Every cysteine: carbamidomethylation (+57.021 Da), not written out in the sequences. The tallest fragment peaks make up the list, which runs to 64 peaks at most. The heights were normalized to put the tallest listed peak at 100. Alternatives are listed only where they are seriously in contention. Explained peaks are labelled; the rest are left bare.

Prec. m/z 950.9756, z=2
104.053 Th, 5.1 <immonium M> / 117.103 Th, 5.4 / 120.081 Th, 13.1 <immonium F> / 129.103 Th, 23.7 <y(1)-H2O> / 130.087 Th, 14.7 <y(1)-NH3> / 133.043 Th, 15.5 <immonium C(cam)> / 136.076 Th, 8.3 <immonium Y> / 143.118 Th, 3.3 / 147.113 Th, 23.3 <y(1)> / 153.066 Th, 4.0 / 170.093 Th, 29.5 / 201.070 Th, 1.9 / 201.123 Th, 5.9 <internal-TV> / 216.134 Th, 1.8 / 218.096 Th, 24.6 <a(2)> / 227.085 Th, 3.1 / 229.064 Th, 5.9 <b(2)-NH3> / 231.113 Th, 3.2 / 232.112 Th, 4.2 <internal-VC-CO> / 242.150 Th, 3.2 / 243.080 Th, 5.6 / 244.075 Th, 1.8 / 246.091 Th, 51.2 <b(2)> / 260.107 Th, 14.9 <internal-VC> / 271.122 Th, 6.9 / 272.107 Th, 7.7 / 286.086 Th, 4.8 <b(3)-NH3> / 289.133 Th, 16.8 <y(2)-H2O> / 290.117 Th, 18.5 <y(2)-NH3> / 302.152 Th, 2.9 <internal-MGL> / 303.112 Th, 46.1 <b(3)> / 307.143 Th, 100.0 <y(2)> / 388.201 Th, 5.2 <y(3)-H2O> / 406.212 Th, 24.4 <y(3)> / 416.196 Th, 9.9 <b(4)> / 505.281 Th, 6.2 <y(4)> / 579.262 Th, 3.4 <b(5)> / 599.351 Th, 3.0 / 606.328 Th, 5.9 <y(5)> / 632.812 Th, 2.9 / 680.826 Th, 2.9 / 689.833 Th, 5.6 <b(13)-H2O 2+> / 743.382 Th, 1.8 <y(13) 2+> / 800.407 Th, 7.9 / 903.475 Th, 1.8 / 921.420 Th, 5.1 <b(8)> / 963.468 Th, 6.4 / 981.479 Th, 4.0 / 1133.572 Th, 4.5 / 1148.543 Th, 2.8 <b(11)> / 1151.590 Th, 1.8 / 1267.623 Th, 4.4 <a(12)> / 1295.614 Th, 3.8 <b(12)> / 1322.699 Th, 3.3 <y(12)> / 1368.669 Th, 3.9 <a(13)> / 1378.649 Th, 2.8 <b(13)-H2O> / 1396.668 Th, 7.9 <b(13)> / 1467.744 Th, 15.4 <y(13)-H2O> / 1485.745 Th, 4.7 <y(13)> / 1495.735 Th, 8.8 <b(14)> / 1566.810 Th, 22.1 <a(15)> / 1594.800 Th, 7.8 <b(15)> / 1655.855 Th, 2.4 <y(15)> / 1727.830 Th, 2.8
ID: NMGLYGERVGAFTVVCK
Estimated confidence: 0.99
Chemical formula: C83H133N23O24S2; Monoisotopic mass: 1899.9335 Da; Precursor mass error: +1.6 ppm; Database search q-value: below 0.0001; Organism: Mus musculus; Residues the ladder does not order: N1-M2, G6-R8, V9-A11

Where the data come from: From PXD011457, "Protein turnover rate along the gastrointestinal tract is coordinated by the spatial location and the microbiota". Species of origin: Mus musculus. Proteins were proteolysed with trypsin. Fragmented by HCD.